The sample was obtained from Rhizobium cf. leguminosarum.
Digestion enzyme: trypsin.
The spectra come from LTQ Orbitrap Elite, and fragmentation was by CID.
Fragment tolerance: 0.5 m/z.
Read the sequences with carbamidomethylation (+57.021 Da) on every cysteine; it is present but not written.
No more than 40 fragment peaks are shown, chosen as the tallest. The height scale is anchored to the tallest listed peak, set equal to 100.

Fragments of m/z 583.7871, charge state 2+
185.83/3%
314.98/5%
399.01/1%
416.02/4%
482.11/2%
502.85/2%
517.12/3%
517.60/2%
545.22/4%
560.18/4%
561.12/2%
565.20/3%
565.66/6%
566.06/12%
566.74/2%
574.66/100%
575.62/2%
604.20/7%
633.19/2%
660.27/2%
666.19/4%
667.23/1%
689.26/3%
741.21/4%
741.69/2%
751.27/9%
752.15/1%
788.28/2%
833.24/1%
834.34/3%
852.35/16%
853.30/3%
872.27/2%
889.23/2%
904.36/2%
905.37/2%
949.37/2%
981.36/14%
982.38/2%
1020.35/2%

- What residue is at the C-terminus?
  That is lysine (K).

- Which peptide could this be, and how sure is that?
  NAETFSDALAK
Reliability: 0.99

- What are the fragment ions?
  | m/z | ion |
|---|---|
| 517.12 | y(5) |
| 604.20 | y(6) |
| 751.27 | y(7) |
| 852.35 | y(8) |
| 981.36 | y(9) |
| 185.83 | b(2) |
| 314.98 | b(3) |
| 416.02 | b(4) |
| 1020.35 | b(10) |
| 834.34 | y(8)-H2O |
| 482.11 | y(9)-H2O²⁺ |
| 399.01 | b(4)-NH3 |
| 545.22 | b(5)-H2O |
| 574.66 | prec-H2O²⁺ |
| 752.15 | y(7) iso1 |
| 853.30 | y(8) iso1 |
| 982.38 | y(9) iso1 |

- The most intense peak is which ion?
  You are looking at prec-H2O²⁺ at m/z 574.66, which corresponds to the whole peptide after loss of water.

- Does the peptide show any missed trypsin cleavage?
  It has none.

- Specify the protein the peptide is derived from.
  Organic solvent ABC transporter substrate-binding protein (A4A59_27435, A0A154ICR2, Rhizobium leguminosarum), residues 181 to 191; it is shared, with other genes numbering 17.